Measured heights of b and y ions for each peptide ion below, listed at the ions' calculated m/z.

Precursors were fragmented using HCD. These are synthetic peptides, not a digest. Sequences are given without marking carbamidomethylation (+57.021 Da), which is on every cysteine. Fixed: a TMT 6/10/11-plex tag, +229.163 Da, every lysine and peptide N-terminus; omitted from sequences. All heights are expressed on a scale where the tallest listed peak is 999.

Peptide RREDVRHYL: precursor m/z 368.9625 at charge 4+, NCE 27
132.102 [160] "y1" / 181.462 [10] "b2^3" / 193.639 [10] "b1^2" /
224.477 [40] "b3^3" / 262.819 [450] "b4^3" / 271.690 [260] "b2^2" /
295.165 [160] "y2" / 336.211 [50] "b3^2" / 344.200 [699] "y5^2" /
347.875 [180] "b6^3" / 386.271 [10] "b1" / 393.562 [689] "b7^3" /
393.725 [999] "b4^2" / 401.714 [10] "y6^2" / 432.224 [30] "y3" /
443.259 [20] "b5^2" / 447.916 [350] "b8^3" / 521.309 [350] "b6^2" /
588.325 [30] "y4" / 589.839 [40] "b7^2" / 687.394 [120] "y5" /
786.442 [10] "b4" / 802.421 [10] "y6"

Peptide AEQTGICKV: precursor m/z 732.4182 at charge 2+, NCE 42
301.207 [729] "b1" / 430.250 [999] "b2" / 475.344 [340] "y2" /
558.308 [589] "b3" / 635.375 [639] "y3" / 659.356 [330] "b4" /
673.879 [70] "b8^2" / 716.378 [629] "b5" / 748.459 [100] "y4" /
805.480 [320] "y5" / 829.462 [320] "b6" / 906.528 [220] "y6" /
989.492 [90] "b7" / 1034.587 [100] "y7" / 1163.629 [100] "y8"

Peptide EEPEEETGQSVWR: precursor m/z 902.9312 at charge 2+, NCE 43
175.119 [649] "y1" / 359.213 [999] "b1" / 361.198 [170] "y2" /
460.267 [430] "y3" / 488.255 [500] "b2" / 547.299 [60] "y4" /
585.308 [40] "b3" / 675.357 [20] "y5" / 714.351 [140] "b4" /
732.379 [60] "y6" / 833.426 [100] "y7" / 843.393 [150] "b5" /
962.469 [60] "y8" / 972.436 [100] "b6" / 1073.484 [40] "b7" /
1091.512 [50] "y9" / 1130.505 [30] "b8" / 1220.554 [10] "y10" /
1258.564 [20] "b9" / 1317.607 [100] "y11"

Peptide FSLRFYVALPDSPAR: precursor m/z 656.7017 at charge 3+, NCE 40
175.119 [549] "y1" / 321.664 [60] "y6^2" / 343.209 [70] "y3" /
367.232 [110] "b4^2" / 377.239 [70] "b1" / 430.241 [999] "y4" /
440.766 [20] "b5^2" / 464.271 [80] "b2" / 522.297 [80] "b6^2" /
545.268 [70] "y5" / 571.832 [180] "b7^2" / 577.355 [70] "b3" /
607.350 [320] "b8^2" / 642.321 [290] "y6" / 663.892 [240] "b9^2" /
755.405 [80] "y7" / 769.932 [330] "b11^2" / 796.433 [40] "y14^2" /
813.448 [40] "b12^2" / 826.442 [160] "y8" / 897.493 [50] "b14^2" /
925.510 [90] "y9" / 1043.588 [30] "b6" / 1088.573 [70] "y10" /
1142.656 [40] "b7" / 1213.693 [90] "b8" / 1235.642 [70] "y11" /
1326.777 [30] "b9"

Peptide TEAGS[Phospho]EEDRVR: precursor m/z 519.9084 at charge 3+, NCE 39
175.119 [999] "y1" / 215.648 [440] "y3^2" / 273.161 [539] "y4^2" /
274.187 [130] "y2" / 331.218 [80] "b1" / 337.683 [220] "y5^2" /
402.204 [50] "y6^2" / 430.288 [70] "y3" / 460.260 [330] "b2" /
531.298 [140] "b3" / 588.319 [110] "b4"

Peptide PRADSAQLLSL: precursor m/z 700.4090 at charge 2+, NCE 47
132.102 [270] "y1" / 219.134 [340] "y2" / 378.714 [240] "b5^2" /
414.232 [300] "b6^2" / 478.262 [999] "b7^2" / 483.324 [70] "b2" /
534.804 [80] "b8^2" / 554.361 [50] "b3" / 669.388 [440] "b4" /
756.420 [210] "b5" / 827.457 [470] "b6" / 955.516 [500] "b7" /
1068.600 [50] "b8"

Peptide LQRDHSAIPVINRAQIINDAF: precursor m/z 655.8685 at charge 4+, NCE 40
166.086 [999] "y1" / 237.123 [110] "y2" / 314.211 [30] "b3^2" /
322.849 [20] "b6^3" / 343.254 [100] "b1" / 346.528 [10] "b7^3" /
371.724 [430] "b4^2" / 416.573 [10] "b9^3" / 440.254 [70] "b5^2" /
471.313 [20] "b2" / 483.770 [260] "b6^2" / 519.288 [949] "b7^2" /
575.830 [859] "b8^2" / 577.339 [110] "b13^3" / 601.018 [60] "b14^3" /
624.357 [100] "b9^2" / 627.414 [20] "b3" / 643.704 [659] "b15^3" /
673.891 [230] "b10^2" / 681.399 [220] "b16^3" / 719.094 [80] "b17^3" /
730.433 [110] "b11^2" / 742.441 [70] "b4" / 757.108 [60] "b18^3" /
787.454 [40] "b12^2" / 795.450 [350] "b19^3" / 901.023 [20] "b14^2" /
965.053 [90] "b15^2" / 966.532 [30] "b6" / 1037.569 [50] "b7" /
1150.653 [70] "b8" / 1192.672 [20] "b19^2"

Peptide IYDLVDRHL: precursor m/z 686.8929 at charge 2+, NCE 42
132.102 [20] "y1" / 269.161 [509] "y2" / 343.254 [529] "b1" /
425.262 [500] "y3" / 506.318 [160] "b2" / 540.289 [40] "y4" /
552.816 [210] "b7^2" / 621.345 [999] "b3" / 639.357 [120] "y5" /
734.429 [370] "b4" / 752.441 [390] "y6" / 833.497 [130] "b5" /
867.468 [50] "y7" / 948.524 [250] "b6" / 1030.532 [130] "y8"

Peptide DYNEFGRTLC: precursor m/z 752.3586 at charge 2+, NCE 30
179.048 [719] "y1" / 292.133 [220] "y2" / 345.197 [999] "b1" /
393.180 [40] "y3" / 508.260 [190] "b2" / 549.281 [30] "y4" /
556.272 [619] "b7^2" / 606.303 [200] "y5" / 606.796 [480] "b8^2" /
622.303 [200] "b3" / 663.338 [839] "b9^2" / 751.346 [569] "b4" /
753.371 [809] "y6" / 882.414 [60] "y7" / 898.414 [160] "b5" /
955.436 [80] "b6" / 996.457 [100] "y8" / 1159.520 [340] "y9" /
1212.585 [10] "b8" / 1325.669 [10] "b9"

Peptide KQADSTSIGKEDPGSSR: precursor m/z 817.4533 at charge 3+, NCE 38
175.119 [60] "y1" / 262.151 [10] "y2" / 451.279 [40] "b4^2" /
503.257 [999] "y5" / 545.319 [10] "b6^2" / 587.428 [30] "b1" /
588.835 [20] "b7^2" / 618.284 [10] "y6" / 715.487 [20] "b2" /
775.405 [50] "y13^2" / 852.517 [10] "b10^2" / 901.551 [90] "b4" /
917.038 [30] "b11^2" / 974.551 [440] "b12^2" / 1138.620 [20] "b16^2" /
1161.606 [10] "y9" / 1176.662 [10] "b7"

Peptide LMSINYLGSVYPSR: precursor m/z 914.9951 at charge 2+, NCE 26
175.119 [310] "y1" / 343.254 [999] "b1" / 359.204 [519] "y3" /
474.295 [619] "b2" / 522.267 [410] "y4" / 674.411 [420] "b4" /
765.389 [470] "y7" / 788.454 [260] "b5" / 878.473 [230] "y8" /
951.517 [380] "b6" / 1041.536 [250] "y9" / 1064.601 [400] "b7" /
1121.623 [130] "b8" / 1155.579 [639] "y10" / 1208.655 [110] "b9" /
1268.663 [210] "y11" / 1307.723 [410] "b10" / 1355.695 [480] "y12" /
1470.786 [579] "b11" / 1486.736 [869] "y13"

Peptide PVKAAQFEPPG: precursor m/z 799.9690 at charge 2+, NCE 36
173.092 [529] "y2" / 270.145 [999] "y3" / 426.291 [40] "b2" /
463.315 [110] "b5^2" / 527.345 [360] "b6^2" / 600.879 [190] "b7^2" /
665.400 [360] "b8^2" / 713.927 [110] "b9^2" / 783.549 [60] "b3" /
854.586 [60] "b4" / 925.624 [50] "b5" / 1053.682 [90] "b6" /
1200.750 [70] "b7" / 1329.793 [110] "b8"

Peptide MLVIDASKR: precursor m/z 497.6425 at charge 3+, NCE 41
175.119 [320] "y1" / 266.692 [10] "y2^2" / 310.208 [20] "y3^2" /
345.727 [999] "y4^2" / 361.211 [390] "b1" / 403.240 [20] "y5^2" /
459.782 [30] "y6^2" / 474.295 [579] "b2" / 509.316 [50] "y7^2" /
565.858 [100] "y8^2" / 573.363 [450] "b3" / 619.409 [20] "y3" /
686.447 [80] "b4" / 690.446 [100] "y4" / 801.474 [290] "b5" /
805.473 [80] "y5" / 872.511 [20] "b6" / 918.557 [100] "y6" /
959.543 [20] "b7" / 1017.625 [50] "y7" / 1130.709 [30] "y8"